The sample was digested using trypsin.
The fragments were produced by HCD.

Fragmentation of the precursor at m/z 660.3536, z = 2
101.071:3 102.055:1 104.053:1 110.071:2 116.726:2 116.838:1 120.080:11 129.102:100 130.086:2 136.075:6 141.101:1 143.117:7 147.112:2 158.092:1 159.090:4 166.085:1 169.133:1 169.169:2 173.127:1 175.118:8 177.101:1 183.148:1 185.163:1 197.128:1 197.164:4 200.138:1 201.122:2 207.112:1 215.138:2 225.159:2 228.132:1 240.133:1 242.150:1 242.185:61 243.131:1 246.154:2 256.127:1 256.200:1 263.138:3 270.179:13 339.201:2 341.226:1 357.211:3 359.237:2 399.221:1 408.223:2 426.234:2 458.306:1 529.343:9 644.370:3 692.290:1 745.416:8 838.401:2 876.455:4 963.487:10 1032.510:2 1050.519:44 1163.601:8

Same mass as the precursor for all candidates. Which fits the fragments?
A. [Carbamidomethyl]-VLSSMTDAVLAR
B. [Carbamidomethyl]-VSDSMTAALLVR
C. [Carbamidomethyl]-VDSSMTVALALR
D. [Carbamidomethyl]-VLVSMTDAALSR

Choice A, [Carbamidomethyl]-VLSSMTDAVLAR. Matched b and y ions stand at 13 for A, 2 for B, 4 for C and 4 for D.

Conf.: probable
Marked peaks: 129.102 (a1) | 242.185 (a2) | 1050.519 (y10) | 270.179 (b2) | 963.487 (y9) | 529.343 (y5) | 745.416 (y7) | 1163.601 (y11) | 175.118 (y1) | 876.455 (y8) | 357.211 (b3) | 644.370 (y6) | 246.154 (y2) | 359.237 (y3) | 201.122 (internal LS) | 426.234 (b4-H2O) | 339.201 (b3-H2O) | 1032.510 (y10-H2O) | 399.221 (internal DAVL) | 173.127 (internal LS-CO) | 341.226 (y3-H2O) | 158.092 (y1-NH3) | 458.306 (y4) | 104.053 (imm. M)